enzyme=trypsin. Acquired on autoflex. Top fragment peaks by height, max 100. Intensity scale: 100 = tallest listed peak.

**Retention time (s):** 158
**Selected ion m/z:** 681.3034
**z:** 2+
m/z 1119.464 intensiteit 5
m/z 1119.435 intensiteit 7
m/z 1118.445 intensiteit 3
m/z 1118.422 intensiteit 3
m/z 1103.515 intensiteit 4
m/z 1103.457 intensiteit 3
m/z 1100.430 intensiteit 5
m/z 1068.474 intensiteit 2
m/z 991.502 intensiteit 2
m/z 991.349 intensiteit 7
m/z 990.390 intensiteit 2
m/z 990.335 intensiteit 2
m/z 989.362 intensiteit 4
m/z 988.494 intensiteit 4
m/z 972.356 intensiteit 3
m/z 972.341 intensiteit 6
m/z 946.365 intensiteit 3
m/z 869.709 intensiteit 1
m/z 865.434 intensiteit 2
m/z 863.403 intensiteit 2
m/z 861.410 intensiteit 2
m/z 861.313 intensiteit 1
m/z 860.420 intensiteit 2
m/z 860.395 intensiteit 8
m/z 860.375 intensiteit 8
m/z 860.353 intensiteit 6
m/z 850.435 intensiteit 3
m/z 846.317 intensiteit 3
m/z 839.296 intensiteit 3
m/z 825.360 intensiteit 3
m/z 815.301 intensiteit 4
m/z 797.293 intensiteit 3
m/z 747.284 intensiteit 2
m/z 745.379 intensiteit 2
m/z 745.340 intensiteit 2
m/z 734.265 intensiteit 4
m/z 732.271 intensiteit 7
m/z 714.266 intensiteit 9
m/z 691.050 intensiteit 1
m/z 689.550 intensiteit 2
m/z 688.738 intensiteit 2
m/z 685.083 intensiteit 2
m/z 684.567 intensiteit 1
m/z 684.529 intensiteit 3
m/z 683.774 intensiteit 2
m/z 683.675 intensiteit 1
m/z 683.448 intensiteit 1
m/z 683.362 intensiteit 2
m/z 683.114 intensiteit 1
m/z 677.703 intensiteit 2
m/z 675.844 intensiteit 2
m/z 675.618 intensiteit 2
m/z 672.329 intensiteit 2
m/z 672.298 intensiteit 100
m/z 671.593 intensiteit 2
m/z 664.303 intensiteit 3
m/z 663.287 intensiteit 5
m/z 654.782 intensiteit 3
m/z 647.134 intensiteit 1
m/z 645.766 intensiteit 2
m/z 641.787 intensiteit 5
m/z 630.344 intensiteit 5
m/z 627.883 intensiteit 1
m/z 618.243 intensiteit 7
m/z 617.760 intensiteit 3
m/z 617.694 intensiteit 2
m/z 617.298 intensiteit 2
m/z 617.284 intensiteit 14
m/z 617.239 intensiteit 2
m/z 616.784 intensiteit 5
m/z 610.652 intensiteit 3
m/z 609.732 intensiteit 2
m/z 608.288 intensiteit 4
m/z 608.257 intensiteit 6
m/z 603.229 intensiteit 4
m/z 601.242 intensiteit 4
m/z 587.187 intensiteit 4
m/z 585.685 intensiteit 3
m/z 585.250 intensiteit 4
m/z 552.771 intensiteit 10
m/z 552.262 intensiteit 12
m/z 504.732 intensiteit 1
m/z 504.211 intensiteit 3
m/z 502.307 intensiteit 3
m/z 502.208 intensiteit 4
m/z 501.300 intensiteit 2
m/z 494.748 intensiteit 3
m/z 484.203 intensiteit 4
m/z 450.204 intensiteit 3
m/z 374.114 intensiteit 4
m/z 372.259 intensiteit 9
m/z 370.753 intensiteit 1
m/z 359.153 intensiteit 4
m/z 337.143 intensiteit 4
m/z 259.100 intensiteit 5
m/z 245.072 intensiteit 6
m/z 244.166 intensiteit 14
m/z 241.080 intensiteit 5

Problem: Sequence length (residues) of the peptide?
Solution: Length: 11 residues.

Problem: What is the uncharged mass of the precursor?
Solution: 1360.592 Da, i.e. (m/z − 1.00728) × 2.

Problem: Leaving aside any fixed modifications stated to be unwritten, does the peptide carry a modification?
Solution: Modifications to report: none.

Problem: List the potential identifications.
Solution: EEDKDDEEKPK
Conf.: confident, 99%
Competing matches: none

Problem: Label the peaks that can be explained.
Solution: y2 (244.166), y3 (372.259), y4 (501.300), y5 (630.344), y6 (745.379), y7 (860.395), y8 (988.494), y8^2 (494.748), y9 (1103.515), y9^2 (552.262), y10^2 (616.784), b3 (374.114), b4 (502.208), b5 (617.239), b6 (732.271), b7 (861.313), b8 (990.335), b9 (1118.445), b10^2 (608.257), b2-H2O (241.080), b4-H2O (484.203), b6-H2O (714.266), b8-H2O (972.341), b9-H2O (1100.430), parent-H2O^2 (672.298), internal DKD (359.153)

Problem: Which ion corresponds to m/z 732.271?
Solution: m/z 732.271: b6, the first 6 residues (EEDKDD), charge 1+.

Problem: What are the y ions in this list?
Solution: y2, y3, y4, y5, y6, y7, y8, y9 and y10.